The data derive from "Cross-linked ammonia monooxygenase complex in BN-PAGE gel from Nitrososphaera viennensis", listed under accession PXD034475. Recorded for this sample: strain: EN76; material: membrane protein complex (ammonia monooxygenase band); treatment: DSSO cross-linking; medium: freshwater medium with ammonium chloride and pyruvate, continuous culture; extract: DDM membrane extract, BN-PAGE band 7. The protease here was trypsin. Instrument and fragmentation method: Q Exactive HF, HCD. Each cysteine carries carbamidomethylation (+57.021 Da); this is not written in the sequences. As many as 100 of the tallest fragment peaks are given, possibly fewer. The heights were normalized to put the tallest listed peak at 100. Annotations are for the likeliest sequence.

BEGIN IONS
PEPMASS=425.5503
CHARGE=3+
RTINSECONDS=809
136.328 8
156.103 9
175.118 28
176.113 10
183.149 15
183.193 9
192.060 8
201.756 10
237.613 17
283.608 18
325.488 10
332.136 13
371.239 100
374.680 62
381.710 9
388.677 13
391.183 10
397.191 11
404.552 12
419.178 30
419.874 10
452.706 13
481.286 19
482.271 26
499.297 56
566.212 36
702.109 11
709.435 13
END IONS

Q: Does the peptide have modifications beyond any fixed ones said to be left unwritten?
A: Yes; oxidation on M5.

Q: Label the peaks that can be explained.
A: 175.118 [y1], 371.239 [y3], 499.297 [y4], 709.435 [y6], 419.178 [b4], 566.212 [b5], 283.608 [b5 2+], 332.136 [b6 2+], 388.677 [b7 2+], 452.706 [b8 2+], 481.286 [y4-H2O], 482.271 [y4-NH3], 391.183 [a4], 419.874 [p-NH3 3+]

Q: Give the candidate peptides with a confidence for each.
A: GSHHM[+15.9949]PLQPVR (99%)

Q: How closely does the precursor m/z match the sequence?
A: The error is -4.6 ppm, given a calculated m/z of 425.5523.

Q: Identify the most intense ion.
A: m/z 371.239 is labelled y3, which refers to the last 3 residues (PVR), charge 1+.

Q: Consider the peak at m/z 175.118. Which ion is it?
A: m/z 175.118 represents y1, namely the last residue (R), charge 1+.

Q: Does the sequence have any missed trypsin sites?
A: No site was missed.